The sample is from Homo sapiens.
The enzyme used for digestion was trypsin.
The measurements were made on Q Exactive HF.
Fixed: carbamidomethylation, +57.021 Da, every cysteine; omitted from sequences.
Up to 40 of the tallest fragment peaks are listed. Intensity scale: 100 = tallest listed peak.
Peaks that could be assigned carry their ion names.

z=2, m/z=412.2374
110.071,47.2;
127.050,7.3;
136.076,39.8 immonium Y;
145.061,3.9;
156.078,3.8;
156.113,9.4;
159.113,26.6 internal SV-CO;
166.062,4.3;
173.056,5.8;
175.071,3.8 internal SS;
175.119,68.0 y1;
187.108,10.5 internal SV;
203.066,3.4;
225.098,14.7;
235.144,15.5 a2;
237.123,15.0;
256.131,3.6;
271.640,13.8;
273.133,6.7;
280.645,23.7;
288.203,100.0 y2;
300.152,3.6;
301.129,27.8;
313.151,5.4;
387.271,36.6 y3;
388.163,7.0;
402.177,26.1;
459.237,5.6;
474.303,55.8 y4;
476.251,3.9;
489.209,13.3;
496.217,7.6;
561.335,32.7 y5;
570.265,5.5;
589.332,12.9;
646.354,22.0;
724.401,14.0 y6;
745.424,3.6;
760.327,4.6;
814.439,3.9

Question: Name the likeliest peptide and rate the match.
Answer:
- VYSSVLR | 99%